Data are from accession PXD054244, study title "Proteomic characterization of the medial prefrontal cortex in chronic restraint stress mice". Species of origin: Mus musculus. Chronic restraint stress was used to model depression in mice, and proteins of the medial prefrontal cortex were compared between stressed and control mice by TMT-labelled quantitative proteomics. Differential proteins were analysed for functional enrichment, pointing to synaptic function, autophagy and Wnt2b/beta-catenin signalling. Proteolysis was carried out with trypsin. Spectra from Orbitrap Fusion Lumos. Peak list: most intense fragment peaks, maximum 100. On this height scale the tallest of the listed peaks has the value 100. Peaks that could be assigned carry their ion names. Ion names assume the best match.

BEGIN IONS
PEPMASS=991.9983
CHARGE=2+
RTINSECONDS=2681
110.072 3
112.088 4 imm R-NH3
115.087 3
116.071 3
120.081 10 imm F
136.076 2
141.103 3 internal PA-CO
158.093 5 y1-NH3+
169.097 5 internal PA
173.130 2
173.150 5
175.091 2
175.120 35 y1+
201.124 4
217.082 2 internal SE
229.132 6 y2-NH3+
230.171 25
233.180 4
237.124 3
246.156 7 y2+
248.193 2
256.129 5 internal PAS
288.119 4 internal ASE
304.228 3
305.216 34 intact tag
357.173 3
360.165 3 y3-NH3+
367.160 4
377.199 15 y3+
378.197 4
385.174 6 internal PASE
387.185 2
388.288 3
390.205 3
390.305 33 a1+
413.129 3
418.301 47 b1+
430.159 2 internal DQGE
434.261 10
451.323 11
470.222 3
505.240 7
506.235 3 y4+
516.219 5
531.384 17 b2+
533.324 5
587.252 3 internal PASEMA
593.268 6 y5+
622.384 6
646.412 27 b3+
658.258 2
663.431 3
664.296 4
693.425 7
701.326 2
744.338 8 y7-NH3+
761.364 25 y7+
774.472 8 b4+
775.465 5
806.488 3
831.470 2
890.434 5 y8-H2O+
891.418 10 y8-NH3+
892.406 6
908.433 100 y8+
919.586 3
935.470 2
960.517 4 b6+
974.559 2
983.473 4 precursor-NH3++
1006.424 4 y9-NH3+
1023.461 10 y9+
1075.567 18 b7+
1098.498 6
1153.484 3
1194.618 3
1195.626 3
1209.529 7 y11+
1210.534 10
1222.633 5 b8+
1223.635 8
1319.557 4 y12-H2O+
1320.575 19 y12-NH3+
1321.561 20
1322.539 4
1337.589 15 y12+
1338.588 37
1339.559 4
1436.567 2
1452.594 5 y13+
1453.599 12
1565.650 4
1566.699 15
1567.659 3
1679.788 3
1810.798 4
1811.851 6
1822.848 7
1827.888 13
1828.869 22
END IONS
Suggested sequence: (tmtpro)-ILDQGEDFPASEMAR
How sure: 99%
Theoretical neutral mass: 1981.9740 Da
Mass error: +4.1 ppm
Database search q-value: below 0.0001
Species: Mus musculus